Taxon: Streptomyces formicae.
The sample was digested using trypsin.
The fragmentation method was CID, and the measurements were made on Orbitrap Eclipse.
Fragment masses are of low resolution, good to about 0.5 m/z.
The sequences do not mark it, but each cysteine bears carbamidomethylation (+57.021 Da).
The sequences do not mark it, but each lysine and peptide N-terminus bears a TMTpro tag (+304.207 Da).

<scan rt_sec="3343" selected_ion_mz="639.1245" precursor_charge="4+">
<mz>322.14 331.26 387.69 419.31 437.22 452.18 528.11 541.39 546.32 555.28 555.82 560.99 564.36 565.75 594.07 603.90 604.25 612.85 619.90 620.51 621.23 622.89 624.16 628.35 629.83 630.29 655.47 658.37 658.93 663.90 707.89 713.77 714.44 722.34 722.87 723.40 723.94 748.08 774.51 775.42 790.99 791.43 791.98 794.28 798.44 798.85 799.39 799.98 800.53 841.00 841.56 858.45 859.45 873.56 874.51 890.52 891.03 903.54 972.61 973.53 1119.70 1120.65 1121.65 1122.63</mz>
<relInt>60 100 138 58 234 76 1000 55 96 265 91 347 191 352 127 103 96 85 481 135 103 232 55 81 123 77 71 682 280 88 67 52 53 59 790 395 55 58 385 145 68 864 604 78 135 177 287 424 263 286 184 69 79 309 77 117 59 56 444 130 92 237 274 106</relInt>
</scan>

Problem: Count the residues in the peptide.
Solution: Residue count: 19.

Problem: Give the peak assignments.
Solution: y12 3+ = 528.11; y12 2+ = 791.43; y11 2+ = 722.87; y10 2+ = 658.37; b9 2+ = 619.90; b7 = 972.61; b5 = 774.51; y13 3+ = 560.99; b6 = 873.56; y13 2+ = 841.00; b8 2+ or y13-H2O 3+ = 555.28; y9 2+ = 622.89; b3 = 564.36; b5 isotope = 775.42; b7 isotope = 973.53; y14 3+ = 594.07; y14 2+ = 890.52; b4 2+ = 331.26; b3-H2O = 546.32; b10 2+ = 655.47; b12 2+ = 748.08; y6 = 903.54

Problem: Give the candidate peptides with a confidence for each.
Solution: TGTPIVVHEANARPGLANK (prob. 99%)

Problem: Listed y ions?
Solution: y6, y9, y10, y11, y12, y13 and y14.

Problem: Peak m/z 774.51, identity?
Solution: The peak at m/z 774.51 belongs to b5, i.e. the first 5 residues (TGTPI), charge 1+.